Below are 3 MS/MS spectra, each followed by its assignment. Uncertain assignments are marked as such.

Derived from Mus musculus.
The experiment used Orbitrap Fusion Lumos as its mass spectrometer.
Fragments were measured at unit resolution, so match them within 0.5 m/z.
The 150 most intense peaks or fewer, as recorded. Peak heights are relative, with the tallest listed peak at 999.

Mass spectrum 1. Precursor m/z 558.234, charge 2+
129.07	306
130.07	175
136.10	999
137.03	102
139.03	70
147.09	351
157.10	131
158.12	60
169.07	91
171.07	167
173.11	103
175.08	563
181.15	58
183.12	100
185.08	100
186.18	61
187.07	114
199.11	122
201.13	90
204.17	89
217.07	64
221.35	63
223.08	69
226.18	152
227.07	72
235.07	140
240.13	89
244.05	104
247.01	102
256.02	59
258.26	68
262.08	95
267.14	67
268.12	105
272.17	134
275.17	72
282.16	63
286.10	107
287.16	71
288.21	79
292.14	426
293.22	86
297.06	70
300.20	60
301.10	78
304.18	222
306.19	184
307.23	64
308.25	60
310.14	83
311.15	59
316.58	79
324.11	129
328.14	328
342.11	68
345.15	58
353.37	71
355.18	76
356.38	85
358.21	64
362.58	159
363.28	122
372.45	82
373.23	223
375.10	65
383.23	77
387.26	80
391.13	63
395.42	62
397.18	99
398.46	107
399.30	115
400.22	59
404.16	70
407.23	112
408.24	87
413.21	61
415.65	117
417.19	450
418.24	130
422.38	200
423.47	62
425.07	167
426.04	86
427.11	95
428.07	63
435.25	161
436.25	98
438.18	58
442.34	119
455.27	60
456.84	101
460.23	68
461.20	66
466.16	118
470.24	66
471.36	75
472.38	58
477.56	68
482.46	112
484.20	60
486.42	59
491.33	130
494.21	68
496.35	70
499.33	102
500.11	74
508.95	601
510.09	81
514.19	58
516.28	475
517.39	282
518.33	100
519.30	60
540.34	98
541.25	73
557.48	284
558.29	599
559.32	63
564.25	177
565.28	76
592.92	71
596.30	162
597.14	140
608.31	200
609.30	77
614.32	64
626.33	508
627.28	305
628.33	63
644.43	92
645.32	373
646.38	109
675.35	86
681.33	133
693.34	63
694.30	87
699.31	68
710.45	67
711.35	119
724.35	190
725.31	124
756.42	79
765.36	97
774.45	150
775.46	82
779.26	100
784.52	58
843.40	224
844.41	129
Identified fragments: 304.18 y2, 417.19 y3, 516.28 y4, 645.32 y5, 774.45 y6, 342.11 b3, 286.10 y2-H2O, 756.42 y6-H2O, 244.05 b3-H3PO4, 324.11 b3-H2O, 147.09 a2, 157.10 y1-H2O or b2-H2O, 175.08 y1 or b2, 843.40 y7-H3PO4 or b8-H3PO4, 508.95 precursor-H3PO4²⁺, 418.24 y3 13C, 646.38 y5 13C, 775.46 y6 13C
First choice: SSS[Phospho]EEVLER
Match probability: 55%
Alternatives: SS[Phospho]SEEVLER (prob. 20%); S[Phospho]SSEEVLER (prob. 20%)
Protein's organism: Mus musculus

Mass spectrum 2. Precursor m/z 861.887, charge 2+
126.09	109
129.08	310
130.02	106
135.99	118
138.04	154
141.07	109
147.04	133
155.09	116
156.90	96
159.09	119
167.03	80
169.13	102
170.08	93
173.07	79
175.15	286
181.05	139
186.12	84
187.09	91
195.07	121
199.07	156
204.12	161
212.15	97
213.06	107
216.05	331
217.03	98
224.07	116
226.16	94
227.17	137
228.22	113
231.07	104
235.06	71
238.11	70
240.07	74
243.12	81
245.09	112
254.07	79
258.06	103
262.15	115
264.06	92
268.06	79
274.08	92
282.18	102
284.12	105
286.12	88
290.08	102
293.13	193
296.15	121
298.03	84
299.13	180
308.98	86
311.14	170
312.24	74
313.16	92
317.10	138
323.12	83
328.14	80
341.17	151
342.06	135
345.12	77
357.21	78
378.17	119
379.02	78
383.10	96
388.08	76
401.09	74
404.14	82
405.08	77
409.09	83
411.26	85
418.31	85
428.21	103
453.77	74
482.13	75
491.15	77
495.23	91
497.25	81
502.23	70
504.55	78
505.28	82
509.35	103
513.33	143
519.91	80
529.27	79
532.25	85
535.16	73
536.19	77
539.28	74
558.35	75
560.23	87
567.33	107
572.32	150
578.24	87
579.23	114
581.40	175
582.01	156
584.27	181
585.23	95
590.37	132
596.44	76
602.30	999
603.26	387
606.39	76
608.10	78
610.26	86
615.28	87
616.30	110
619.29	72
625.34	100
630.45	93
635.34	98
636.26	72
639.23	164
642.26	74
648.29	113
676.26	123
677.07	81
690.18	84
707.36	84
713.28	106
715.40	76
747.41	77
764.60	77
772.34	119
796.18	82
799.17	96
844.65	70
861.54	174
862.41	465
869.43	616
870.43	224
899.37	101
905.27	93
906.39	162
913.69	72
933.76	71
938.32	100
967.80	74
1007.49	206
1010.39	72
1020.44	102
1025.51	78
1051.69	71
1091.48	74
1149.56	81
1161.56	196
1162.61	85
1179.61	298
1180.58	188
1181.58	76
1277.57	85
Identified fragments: 175.15 y1, 262.15 y2, 418.31 y4, 505.28 y5, 602.30 y6, 715.40 y7, 772.34 y8, 869.43 y9, 1277.57 y13, 216.05 b2, 317.10 b3, 245.09 y2-NH3, 584.27 y6-H2O, 1025.51 y11-H3PO4, 1179.61 y13-H3PO4, 199.07 b2-NH3, 299.13 b3-H2O, 428.21 b4-H2O, 603.26 y6 13C, 870.43 y9 13C
First choice: SQTEPGSS[Phospho]PGIPSGVSR
Match probability: 90%
Alternatives: SQTEPGS[Phospho]SPGIPSGVSR (prob. 5%)
Protein's organism: Mus musculus

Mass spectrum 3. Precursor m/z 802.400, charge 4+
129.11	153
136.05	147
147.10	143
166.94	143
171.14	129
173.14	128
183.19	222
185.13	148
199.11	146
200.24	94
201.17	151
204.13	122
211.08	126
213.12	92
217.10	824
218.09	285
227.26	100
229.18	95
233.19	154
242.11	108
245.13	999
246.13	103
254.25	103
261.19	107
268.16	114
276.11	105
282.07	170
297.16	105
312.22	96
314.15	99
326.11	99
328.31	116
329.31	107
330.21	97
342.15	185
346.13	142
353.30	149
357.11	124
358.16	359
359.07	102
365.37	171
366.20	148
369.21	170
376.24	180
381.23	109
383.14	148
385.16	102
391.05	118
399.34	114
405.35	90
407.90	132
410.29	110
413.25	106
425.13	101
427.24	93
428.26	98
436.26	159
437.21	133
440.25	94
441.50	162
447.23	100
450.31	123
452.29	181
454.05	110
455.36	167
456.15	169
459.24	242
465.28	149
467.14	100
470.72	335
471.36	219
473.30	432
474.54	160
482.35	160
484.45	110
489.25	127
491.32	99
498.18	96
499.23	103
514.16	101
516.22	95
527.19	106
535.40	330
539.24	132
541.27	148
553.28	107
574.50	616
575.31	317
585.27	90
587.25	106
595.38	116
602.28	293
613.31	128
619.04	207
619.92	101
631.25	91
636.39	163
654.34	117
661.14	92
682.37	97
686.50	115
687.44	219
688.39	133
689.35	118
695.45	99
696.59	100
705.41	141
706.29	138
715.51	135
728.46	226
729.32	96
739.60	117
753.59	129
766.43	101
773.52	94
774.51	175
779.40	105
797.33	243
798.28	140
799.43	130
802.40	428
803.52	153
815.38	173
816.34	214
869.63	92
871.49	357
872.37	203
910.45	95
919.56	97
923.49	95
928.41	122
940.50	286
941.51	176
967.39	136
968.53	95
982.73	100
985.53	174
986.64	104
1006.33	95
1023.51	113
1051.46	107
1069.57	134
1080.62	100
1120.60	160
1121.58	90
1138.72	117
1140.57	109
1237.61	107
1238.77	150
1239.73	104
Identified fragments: 147.10 y1, 346.13 y3, 459.24 y4, 574.50 y5, 687.44 y6, 774.51 y7, 871.49 y8, 919.56 y16²⁺, 171.14 b2, 268.16 b3, 381.23 b4, 452.29 b5, 553.28 b6, 654.34 b7, 985.53 b10, 129.11 y1-H2O, 201.17 y2-NH3, 940.50 y9-H3PO4, 470.72 y9-H3PO4²⁺, 535.40 b6-H2O, 636.39 b7-H2O, 872.37 y8 13C, 941.51 y9-H3PO4 13C, 986.64 b10 13C
First choice: VAPLATTEDSLASIPFIDEPTS[Phospho]PSIDLQAK
Match probability: 95%
Protein's organism: Mus musculus